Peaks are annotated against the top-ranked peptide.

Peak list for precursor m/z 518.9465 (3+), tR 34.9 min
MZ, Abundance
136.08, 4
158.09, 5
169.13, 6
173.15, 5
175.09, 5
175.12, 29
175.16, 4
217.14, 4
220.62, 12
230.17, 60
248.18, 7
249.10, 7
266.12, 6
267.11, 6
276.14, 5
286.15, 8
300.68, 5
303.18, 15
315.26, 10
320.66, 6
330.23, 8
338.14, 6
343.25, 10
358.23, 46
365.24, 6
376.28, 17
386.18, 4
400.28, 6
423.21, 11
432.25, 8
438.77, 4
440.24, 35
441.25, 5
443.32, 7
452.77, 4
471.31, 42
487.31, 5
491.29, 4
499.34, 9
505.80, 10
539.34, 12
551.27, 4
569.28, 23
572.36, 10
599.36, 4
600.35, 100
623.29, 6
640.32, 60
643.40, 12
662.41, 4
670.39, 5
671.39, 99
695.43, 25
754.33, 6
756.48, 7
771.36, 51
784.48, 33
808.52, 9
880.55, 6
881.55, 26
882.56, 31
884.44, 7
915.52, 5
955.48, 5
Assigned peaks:
158.09	y1-NH3
175.12	y1
220.62	y3²⁺
230.17	whole tag
249.10	internal EH-H2O
266.12	internal HQ
267.11	internal EH
276.14	y4-H2O²⁺
286.15	y2-NH3
303.18	y2
320.66	y5²⁺
330.23	a1
338.14	internal AEH
358.23	b1
386.18	y6²⁺
423.21	y3-NH3
440.24	y3
443.32	a2
471.31	b2
551.27	y4-H2O
569.28	y4
572.36	a3
600.35	b3
623.29	y5-NH3
640.32	y5
643.40	a4
671.39	b4
754.33	y6-NH3
756.48	a5
771.36	y6
784.48	b5
884.44	y7
915.52	b6
955.48	y8
Suggested sequence: (+229.16)-QLEALMAEHQR - secure
Modifications: a TMT 6/10/11-plex tag on the N-terminus; Molecular formula: C63[13C]4H112N19[15N]O20S; Share of listed intensity explained: 74%; Bond coverage: 10 of 10; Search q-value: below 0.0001; Source protein: Pericentriolar material 1 protein (PCM1, Q15154); Location: 842-852; Observed mass: 1553.818 Da; Stretches of unproven order: none

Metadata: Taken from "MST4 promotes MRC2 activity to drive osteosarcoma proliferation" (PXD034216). The sample was obtained from Homo sapiens. Sample conditions: strain: SaOS-2; material: osteosarcoma cells; tmt mix: MST4 overexpression and empty vector control, three replicates each. Peptides were generated by digestion with trypsin. Instrument: Orbitrap Fusion; fragmentation: HCD.